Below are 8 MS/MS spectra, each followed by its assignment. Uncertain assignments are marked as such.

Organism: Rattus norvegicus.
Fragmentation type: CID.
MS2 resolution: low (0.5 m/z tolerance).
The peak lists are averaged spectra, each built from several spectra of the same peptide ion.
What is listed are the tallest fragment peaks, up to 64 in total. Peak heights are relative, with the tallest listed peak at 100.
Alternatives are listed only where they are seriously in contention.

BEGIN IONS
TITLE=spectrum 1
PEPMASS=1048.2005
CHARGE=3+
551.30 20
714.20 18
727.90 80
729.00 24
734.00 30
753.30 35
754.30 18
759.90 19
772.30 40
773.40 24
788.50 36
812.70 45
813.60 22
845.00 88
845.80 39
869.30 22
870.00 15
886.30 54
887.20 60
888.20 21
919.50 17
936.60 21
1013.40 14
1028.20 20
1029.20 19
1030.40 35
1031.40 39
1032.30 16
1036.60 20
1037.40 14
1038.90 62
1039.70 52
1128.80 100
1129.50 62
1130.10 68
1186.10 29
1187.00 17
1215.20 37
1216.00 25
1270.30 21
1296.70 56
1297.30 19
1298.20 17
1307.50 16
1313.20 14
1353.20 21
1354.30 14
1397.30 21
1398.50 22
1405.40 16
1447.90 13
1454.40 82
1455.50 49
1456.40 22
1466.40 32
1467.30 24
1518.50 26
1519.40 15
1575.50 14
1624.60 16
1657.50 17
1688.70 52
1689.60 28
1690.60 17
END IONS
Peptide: NLPLIYGDPPPEVIGIPLEDLDPYYSDK (confidence 90%)
Order not shown by the fragments: N1-L4, G7-D8, P9-V13, P17-L21, P23-K28
Peak labels: b5 551.30, b6 714.20, y12^2+ 727.90, b7-H2O 753.30, b7-H2O 13C 754.30, b14^2+ 759.90, y6 772.30, y6 13C 773.40, b15^2+ 788.50, y14^2+ 812.70, b16^2+ 845.00, b8 886.30, y7 887.20, y7 13C 888.20, y20^2+ 1129.50, b22^2+ 1186.10, y22^2+ 1215.20, y23^2+ 1296.70, y24^2+ 1353.20, b13 1405.40, y12 1454.40, y12 13C 1455.50, b14 1518.50, b14 13C 1519.40, b15 1575.50, y14 1624.60, b16 1688.70, b16 13C 1689.60

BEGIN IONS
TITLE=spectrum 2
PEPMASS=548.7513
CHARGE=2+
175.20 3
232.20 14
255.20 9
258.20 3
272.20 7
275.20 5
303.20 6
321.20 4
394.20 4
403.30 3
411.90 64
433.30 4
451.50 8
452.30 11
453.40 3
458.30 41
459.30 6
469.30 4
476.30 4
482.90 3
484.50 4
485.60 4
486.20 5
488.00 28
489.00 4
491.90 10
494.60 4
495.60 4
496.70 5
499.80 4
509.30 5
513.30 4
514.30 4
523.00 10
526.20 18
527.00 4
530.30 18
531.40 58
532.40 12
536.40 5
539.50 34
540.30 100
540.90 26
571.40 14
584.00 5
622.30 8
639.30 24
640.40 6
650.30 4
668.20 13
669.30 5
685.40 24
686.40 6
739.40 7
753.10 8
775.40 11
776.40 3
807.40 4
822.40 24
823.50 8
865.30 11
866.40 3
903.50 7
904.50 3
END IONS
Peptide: NC[Carbamidomethyl]HNLPEGR (confidence 99%)
Order not shown by the fragments: P6-E7
Peak labels: y1 175.20, y2 232.20, b2-NH3 258.20, b2 275.20, b3-H2O 394.20, y7^2+ 411.90, y4 458.30, y4 13C 459.30, y8^2+ 491.90, b4 526.20, prec-H2O^2+ 539.50, y5 571.40, b5-NH3 622.30, b5 639.30, b5 13C 640.40, y6 685.40, y6 13C 686.40, y7 822.40, y7 13C 823.50, b7 865.30, b7 13C 866.40

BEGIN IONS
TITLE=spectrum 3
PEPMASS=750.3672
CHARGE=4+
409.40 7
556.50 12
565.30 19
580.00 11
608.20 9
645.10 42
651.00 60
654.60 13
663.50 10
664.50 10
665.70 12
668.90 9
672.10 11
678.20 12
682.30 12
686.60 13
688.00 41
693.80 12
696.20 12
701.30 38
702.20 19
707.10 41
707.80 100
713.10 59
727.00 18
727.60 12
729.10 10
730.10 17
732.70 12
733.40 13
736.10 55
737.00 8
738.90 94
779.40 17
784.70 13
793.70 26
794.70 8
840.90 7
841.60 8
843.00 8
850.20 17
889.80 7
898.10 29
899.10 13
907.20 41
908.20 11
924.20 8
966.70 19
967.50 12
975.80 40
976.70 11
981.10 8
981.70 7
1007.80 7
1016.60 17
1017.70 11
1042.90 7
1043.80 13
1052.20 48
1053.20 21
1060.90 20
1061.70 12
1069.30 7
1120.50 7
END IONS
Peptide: HTAVLVDGMLYSGTM[Oxidation]NNFLGSEPILM[Oxidation]R (confidence 50%); else HTAVLVDGM[Oxidation]LYSGTMNNFLGSEPILM[Oxidation]R (confidence 40%)
The fragments leave the site open.
Peak labels, assuming the first: y5 645.10, b7 736.10, b7 13C 737.00, b9 924.20, y17^2+ 981.70, b20^2+ 1069.30

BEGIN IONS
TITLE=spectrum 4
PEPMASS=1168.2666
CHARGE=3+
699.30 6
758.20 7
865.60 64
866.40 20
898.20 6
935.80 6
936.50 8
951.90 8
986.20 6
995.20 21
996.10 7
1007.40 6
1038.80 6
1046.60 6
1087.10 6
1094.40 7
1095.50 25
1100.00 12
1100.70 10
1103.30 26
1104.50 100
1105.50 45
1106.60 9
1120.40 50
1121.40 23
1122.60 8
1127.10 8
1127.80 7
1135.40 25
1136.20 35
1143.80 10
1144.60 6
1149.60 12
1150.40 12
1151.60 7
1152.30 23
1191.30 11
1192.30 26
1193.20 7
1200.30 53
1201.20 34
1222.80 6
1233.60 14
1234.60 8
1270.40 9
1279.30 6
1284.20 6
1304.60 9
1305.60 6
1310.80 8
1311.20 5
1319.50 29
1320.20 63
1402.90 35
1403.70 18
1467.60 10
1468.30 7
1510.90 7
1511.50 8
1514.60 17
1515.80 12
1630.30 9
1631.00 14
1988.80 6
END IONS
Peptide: LPEDDEPPARPPPPPPAGASPLAEPAAPPSTPAAPK (confidence 99%)
Order not shown by the fragments: L1-D5, P7-A9, P14-A17, G18-A19, P21-L22, P28-T31, P32-A34, P35-K36
Peak labels: b6 699.30, y19^2+ 865.60, y10 936.50, b19^2+ 951.90, b20^2+ 995.20, y11 1007.40, y23^2+ 1046.60, y24^2+ 1095.50, b22^2+ 1100.00, y12 1104.50, y12 13C 1105.50, b10 1120.40, b10 13C 1121.40, b23^2+ 1135.40, y25^2+ 1143.80, y26^2+ 1192.30, b24^2+ 1200.30, y13 1233.60, y13 13C 1234.60, y27^2+ 1270.40, b26^2+ 1284.20, y14 1304.60, b27-H2O^2+ 1310.80, b27^2+ 1319.50, y30^2+ 1402.90, y31^2+ 1467.60, b31^2+ 1510.90, y16 1514.60, b34^2+ 1630.30, b20 1988.80

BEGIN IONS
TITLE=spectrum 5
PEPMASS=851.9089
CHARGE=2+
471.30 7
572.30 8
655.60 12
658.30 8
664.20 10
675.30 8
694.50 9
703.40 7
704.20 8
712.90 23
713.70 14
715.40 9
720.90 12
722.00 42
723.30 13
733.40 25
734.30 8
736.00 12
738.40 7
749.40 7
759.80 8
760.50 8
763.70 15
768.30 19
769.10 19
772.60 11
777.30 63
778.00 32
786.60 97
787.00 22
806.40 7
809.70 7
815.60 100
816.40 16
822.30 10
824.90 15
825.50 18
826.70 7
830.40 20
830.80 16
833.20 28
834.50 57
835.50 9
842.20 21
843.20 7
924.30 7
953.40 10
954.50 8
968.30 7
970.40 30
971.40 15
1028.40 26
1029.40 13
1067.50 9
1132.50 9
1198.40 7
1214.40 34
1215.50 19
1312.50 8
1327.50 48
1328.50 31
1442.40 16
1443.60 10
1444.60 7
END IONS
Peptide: MTASGNLGHTPFLDEL (confidence 99%)
Order not shown by the fragments: M1-T2, A3-S4, G5-L7, G8-H9, E15-L16
Peak labels: y4-H2O 471.30, b7-NH3 658.30, b7 675.30, b14^2+ 722.00, y6 733.40, y6 13C 734.30, y14^2+ 736.00, y15-H2O^2+ or b15-H2O^2+ 777.30, y15^2+ or b15^2+ 786.60, y7 834.50, y7 13C 835.50, b10-NH3 or y8-H2O 953.40, b10 970.40, y9 1028.40, y9 13C 1029.40, b11 1067.50, b12 1214.40, b12 13C 1215.50, y12 1312.50, b13 1327.50, b13 13C 1328.50, b14 1442.40, b14 13C 1443.60

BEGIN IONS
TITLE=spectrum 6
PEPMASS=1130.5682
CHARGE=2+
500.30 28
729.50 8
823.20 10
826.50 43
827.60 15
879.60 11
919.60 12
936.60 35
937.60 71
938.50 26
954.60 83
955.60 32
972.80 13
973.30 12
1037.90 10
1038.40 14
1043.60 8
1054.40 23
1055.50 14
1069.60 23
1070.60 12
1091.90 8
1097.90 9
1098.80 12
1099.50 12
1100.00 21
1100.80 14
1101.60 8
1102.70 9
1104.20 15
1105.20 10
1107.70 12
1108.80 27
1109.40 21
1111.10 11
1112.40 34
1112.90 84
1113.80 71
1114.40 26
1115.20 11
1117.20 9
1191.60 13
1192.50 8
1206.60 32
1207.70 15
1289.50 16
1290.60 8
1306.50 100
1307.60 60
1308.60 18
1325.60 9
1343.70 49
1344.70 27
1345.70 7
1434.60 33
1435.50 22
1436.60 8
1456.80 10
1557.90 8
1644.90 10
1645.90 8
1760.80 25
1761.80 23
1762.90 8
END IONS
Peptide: NAMWLSTIHHDQPTKPLDR (confidence 99%)
Order not shown by the fragments: N1-M3, T14-K15, P16-D18
Peak labels: y4 500.30, y6 729.50, y14^2+ 823.20, y7 826.50, y7 13C 827.60, y15^2+ 879.60, y8 954.60, y8 13C 955.60, y16^2+ 972.80, b18^2+ 1043.60, b9 1054.40, b9 13C 1055.50, y9 1069.60, y9 13C 1070.60, b10 1191.60, b10 13C 1192.50, y10 1206.60, y10 13C 1207.70, b11-NH3 1289.50, b11-NH3 13C 1290.60, b11 1306.50, b11 13C 1307.60, y11 1343.70, y11 13C 1344.70, b12 1434.60, b12 13C 1435.50, y12 1456.80, y13 1557.90, y14 1644.90, y14 13C 1645.90, b15 1760.80, b15 13C 1761.80

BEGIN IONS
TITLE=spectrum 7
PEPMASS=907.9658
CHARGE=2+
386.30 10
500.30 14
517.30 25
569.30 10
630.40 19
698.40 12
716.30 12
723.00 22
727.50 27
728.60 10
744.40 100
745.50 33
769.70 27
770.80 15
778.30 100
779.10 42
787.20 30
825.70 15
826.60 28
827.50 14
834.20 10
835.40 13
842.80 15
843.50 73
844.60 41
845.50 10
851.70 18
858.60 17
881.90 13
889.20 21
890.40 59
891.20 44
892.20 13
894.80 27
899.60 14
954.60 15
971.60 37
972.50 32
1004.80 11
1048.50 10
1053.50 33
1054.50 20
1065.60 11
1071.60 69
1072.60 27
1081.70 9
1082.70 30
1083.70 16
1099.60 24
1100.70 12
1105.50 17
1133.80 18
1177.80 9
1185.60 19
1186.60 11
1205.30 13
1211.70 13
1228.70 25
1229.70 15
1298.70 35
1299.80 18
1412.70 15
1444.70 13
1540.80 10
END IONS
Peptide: IEQSEEQKVNLNQQK (confidence 99%)
Order not shown by the fragments: S4-E5, Q14-K15
Peak labels: y3-NH3 386.30, y4-NH3 500.30, y4 517.30, b5-H2O 569.30, y5 630.40, b6-H2O 698.40, b6 716.30, y12^2+ 723.00, y6-NH3 727.50, y6-NH3 13C 728.60, y6 744.40, y6 13C 745.50, y13^2+ 787.20, y7 843.50, y7 13C 844.60, y14^2+ 851.70, y8 971.60, b9-H2O 1053.50, b9 1071.60, b9 13C 1072.60, y9 1099.60, y9 13C 1100.70, b10 1185.60, b10 13C 1186.60, y10-NH3 1211.70, y10 1228.70, y10 13C 1229.70, b11 1298.70, b11 13C 1299.80, b12 1412.70, y12 1444.70, b13 1540.80

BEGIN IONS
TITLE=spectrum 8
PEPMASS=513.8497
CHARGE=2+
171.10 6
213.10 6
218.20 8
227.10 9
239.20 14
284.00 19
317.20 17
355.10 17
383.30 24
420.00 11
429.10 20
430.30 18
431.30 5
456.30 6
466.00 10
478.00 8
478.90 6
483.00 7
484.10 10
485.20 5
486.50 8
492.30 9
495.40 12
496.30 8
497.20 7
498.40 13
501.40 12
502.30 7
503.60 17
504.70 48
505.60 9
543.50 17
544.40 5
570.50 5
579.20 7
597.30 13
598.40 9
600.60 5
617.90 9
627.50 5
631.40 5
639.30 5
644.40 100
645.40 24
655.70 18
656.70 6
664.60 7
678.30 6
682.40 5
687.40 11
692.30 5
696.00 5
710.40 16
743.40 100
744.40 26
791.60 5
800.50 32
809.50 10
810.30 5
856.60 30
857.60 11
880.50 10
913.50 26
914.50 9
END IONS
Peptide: ILGVLLTIGK (confidence 90%); else ILGVLTLIGK (confidence 5%)
The order of two neighbouring residues is in doubt.
Order not shown by the fragments: L5-T7, I8-G9
Peak labels, assuming the first: b2 227.10, b3 284.00, y3 317.20, b4 383.30, prec-H2O^2+ 504.70, y6 644.40, y6 13C 645.40, a7 682.40, b7 710.40, y7 743.40, y7 13C 744.40, y8 800.50, b9 880.50, y9 913.50, y9 13C 914.50